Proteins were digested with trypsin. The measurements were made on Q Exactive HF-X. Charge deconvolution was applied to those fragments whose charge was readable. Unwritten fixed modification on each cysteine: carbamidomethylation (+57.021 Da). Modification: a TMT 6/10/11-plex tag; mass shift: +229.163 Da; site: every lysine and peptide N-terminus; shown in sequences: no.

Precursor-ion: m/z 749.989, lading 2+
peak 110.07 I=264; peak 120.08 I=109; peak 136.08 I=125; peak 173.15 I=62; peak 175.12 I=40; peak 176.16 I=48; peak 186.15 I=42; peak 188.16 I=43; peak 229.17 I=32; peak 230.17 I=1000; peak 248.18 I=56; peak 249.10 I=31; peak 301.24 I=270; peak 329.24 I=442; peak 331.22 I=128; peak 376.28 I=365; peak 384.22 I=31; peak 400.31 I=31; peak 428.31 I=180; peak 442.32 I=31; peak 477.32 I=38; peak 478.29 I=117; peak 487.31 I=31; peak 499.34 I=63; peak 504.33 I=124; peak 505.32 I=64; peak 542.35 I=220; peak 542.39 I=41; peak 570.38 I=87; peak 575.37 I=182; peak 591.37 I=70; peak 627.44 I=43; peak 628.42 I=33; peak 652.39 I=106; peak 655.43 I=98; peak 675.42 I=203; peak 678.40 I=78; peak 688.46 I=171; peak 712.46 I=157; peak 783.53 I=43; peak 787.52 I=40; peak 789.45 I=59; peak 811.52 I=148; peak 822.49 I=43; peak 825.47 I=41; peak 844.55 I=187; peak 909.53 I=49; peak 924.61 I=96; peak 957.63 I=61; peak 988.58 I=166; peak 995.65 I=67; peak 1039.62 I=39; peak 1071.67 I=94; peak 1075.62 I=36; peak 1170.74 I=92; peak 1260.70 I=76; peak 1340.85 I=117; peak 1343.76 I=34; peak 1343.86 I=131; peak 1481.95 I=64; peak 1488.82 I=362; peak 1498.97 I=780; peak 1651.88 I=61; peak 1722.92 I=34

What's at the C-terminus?
K, lysine.

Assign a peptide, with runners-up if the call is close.
VVNLGVLAQK
Estimated confidence: almost certain, 99%

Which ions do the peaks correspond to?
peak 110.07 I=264 [n/a]; peak 120.08 I=109 [n/a]; peak 136.08 I=125 [n/a]; peak 173.15 I=62 [n/a]; peak 175.12 I=40 [n/a]; peak 176.16 I=48 [n/a]; peak 186.15 I=42 [n/a]; peak 188.16 I=43 [n/a]; peak 229.17 I=32 [n/a]; peak 230.17 I=1000 [tag ion]; peak 248.18 I=56 [n/a]; peak 249.10 I=31 [n/a]; peak 301.24 I=270 [a1+]; peak 329.24 I=442 [b1+]; peak 331.22 I=128 [n/a]; peak 376.28 I=365 [y1+]; peak 384.22 I=31 [int(VNLG)]; peak 400.31 I=31 [a2+]; peak 428.31 I=180 [b2+]; peak 442.32 I=31 [n/a]; peak 477.32 I=38 [n/a]; peak 478.29 I=117 [n/a]; peak 487.31 I=31 [y2-NH3+]; peak 499.34 I=63 [n/a]; peak 504.33 I=124 [y2+]; peak 505.32 I=64 [n/a]; peak 542.35 I=220 [b3+]; peak 542.39 I=41 [n/a]; peak 570.38 I=87 [n/a]; peak 575.37 I=182 [y3+]; peak 591.37 I=70 [n/a]; peak 627.44 I=43 [a4+]; peak 628.42 I=33 [n/a]; peak 652.39 I=106 [n/a]; peak 655.43 I=98 [b4+]; peak 675.42 I=203 [n/a]; peak 678.40 I=78 [n/a]; peak 688.46 I=171 [y4+]; peak 712.46 I=157 [b5+]; peak 783.53 I=43 [a6+]; peak 787.52 I=40 [y5+]; peak 789.45 I=59 [n/a]; peak 811.52 I=148 [b6+]; peak 822.49 I=43 [n/a]; peak 825.47 I=41 [n/a]; peak 844.55 I=187 [y6+]; peak 909.53 I=49 [n/a]; peak 924.61 I=96 [b7+]; peak 957.63 I=61 [y7+]; peak 988.58 I=166 [n/a]; peak 995.65 I=67 [b8+]; peak 1039.62 I=39 [n/a]; peak 1071.67 I=94 [y8+]; peak 1075.62 I=36 [n/a]; peak 1170.74 I=92 [y9+]; peak 1260.70 I=76 [n/a]; peak 1340.85 I=117 [n/a]; peak 1343.76 I=34 [n/a]; peak 1343.86 I=131 [n/a]; peak 1481.95 I=64 [n/a]; peak 1488.82 I=362 [n/a]; peak 1498.97 I=780 [p+]; peak 1651.88 I=61 [n/a]; peak 1722.92 I=34 [n/a]

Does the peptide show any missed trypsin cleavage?
None.

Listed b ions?
b1, b2, b3, b4, b5, b6, b7 and b8.

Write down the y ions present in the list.
y1, y2, y3, y4, y5, y6, y7, y8 and y9.

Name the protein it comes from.
WD repeat-containing protein 36 (WDR36, Q8NI36), residues 759 to 768.